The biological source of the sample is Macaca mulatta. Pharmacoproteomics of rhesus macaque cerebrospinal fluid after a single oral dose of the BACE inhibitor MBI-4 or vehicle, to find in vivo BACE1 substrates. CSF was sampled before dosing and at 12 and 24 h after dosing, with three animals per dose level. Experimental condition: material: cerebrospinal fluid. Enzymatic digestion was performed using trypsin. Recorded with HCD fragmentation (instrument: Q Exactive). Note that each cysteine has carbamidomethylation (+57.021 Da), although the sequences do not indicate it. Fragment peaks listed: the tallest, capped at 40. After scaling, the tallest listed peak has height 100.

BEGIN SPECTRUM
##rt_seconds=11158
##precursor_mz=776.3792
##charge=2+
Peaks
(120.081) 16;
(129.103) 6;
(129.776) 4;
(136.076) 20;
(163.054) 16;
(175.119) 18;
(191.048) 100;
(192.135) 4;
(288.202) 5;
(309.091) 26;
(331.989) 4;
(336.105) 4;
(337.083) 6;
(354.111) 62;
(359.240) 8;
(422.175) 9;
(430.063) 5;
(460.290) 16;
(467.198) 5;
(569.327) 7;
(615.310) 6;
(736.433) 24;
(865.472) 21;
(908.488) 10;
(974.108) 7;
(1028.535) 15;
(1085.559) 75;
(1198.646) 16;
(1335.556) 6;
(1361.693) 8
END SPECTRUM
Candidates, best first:
#1 [+43.0058]-M[+15.9949]YLGYEYITAIR (prob. 90%)
Mods: carbamylation on the N-terminus and oxidation on M1; Chemical formula: C71H106N16O21S; Theoretical neutral mass: 1550.7439 Da; Precursor mass error: -0.0 ppm; Matched intensity: 78%; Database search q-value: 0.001; Order not fixed by the main ion series: Y7-I8
Peaks accounted for: {"136.08": "immonium Y", "163.05": "a1", "175.12": "y1", "191.05": "b1", "288.20": "y2", "336.11": "b2-H2O", "354.11": "b2", "359.24": "y3", "460.29": "y4", "467.20": "b3", "736.43": "y6", "865.47": "y7", "1028.54": "y8", "1085.56": "y9", "1198.65": "y10", "1361.69": "y11"}